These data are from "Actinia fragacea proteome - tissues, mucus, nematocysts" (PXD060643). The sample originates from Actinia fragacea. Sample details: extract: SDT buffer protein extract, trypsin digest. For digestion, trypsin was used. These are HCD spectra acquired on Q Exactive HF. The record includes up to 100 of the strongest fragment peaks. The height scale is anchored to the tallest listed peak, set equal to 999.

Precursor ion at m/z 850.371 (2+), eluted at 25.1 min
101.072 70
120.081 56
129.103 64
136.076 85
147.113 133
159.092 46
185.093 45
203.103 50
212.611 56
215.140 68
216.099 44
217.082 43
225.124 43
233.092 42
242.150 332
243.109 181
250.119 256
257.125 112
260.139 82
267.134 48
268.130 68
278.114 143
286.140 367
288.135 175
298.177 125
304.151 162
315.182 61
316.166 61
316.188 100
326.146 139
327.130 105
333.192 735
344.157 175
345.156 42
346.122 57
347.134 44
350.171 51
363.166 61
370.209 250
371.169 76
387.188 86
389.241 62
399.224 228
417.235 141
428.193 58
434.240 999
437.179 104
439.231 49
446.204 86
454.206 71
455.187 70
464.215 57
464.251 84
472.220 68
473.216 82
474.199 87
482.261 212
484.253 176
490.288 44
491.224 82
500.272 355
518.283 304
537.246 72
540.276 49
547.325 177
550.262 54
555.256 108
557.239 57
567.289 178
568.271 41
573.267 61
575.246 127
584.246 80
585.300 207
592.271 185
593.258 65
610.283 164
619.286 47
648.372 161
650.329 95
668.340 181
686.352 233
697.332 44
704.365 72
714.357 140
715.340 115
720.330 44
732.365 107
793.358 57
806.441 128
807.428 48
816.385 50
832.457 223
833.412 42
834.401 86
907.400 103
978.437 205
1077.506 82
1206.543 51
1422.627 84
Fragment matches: y1 +K = 147.113, y7 = 793.358, y8 +N = 907.400, y8++ = 454.206, y9 +A = 978.437, y10 +V = 1077.506, y11 +E = 1206.543, y13 +SE = 1422.627, b2 +NY = 278.114, y1-H2O = 129.103, b3-H2O = 347.134, a2 = 250.119, immonium Y = 136.076
What it could be: {"NYSEEVANSDDETVK": "probable, 90%"}
Calculated mass: 1698.7221 Da | Source protein: Proteasome subunit alpha type (LOC116288513, A0A6P8HEY4) | Observed mass: 1698.727 Da